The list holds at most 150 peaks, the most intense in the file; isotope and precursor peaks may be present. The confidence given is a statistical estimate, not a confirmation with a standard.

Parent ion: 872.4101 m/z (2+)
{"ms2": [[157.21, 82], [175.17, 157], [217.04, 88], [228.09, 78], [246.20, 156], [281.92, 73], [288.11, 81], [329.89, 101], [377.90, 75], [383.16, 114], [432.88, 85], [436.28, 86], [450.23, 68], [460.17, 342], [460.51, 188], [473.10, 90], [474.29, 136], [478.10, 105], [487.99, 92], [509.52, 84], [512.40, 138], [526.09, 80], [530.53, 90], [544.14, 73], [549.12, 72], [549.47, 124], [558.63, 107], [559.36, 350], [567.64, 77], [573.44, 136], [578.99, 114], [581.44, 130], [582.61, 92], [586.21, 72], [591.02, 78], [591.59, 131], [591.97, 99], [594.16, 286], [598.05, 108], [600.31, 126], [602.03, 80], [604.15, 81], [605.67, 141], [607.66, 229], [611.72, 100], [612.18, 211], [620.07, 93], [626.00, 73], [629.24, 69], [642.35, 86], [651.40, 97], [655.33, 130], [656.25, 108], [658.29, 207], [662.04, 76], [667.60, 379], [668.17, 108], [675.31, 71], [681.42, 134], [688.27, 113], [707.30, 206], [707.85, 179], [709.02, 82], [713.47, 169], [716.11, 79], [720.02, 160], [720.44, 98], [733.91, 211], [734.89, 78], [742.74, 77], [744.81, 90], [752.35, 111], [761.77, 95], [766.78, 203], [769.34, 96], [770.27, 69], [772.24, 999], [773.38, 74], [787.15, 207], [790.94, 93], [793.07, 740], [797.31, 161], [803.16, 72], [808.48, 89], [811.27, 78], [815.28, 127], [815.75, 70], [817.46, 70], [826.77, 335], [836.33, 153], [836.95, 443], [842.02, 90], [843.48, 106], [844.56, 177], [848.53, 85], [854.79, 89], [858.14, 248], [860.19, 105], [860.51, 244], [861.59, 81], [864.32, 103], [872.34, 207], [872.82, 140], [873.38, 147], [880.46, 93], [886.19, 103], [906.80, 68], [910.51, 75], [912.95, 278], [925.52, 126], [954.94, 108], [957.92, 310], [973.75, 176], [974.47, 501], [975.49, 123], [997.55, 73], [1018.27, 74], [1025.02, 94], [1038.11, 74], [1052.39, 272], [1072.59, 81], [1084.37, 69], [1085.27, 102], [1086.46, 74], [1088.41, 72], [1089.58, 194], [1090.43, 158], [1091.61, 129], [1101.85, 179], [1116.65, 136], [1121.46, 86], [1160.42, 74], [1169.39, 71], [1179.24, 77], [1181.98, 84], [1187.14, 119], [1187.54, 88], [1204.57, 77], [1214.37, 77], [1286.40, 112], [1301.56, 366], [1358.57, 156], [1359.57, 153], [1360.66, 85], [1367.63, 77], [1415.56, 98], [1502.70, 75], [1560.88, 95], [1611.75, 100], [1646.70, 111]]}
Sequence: PSGSGGPDDNSDVVTIAR 99%
Formula: C70H114N22O30; Intensity explained: 21%; Cleavages seen: 14 of 17; Source protein: Hemolysin-type calcium-binding region (Tery_1355, Q116A6); Protein positions: 591-608; Measured neutral mass: 1742.806 Da; Order not shown by the fragments: S2-G3, S11-D12, T15-I16
Peak annotations: 175.17 = y(1); 246.20 = y(2); 460.17 = y(4); 559.36 = y(5); 658.29 = y(6); 860.51 = y(8); 974.47 = y(9); 487.99 = y(9)^2+; 1089.58 = y(10); 1204.57 = y(11); 1301.56 = y(12); 651.40 = y(12)^2+; 1358.57 = y(13); 1415.56 = y(14); 1502.70 = y(15); 1646.70 = y(17); 655.33 = b(8); 228.09 = y(2)-18; 843.48 = y(8)-17; 1187.54 = y(11)-17; 1367.63 = b(15)-18; 157.21 = a(2) or y(1)-18; 752.35 = b(9)-18 or y(15)^2+; 861.59 = y(8) iso1; 975.49 = y(9) iso1; 1090.43 = y(10) iso1; 1359.57 = y(13) iso1

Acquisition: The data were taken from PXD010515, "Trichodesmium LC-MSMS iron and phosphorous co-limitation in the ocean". Material from Trichodesmium erythraeum IMS101 was analysed. Experimental condition: strain: IMS101. Proteins were digested with trypsin. The mass spectrometer was Orbitrap Fusion. Low-resolution MS/MS; allow 0.5 m/z on fragment masses.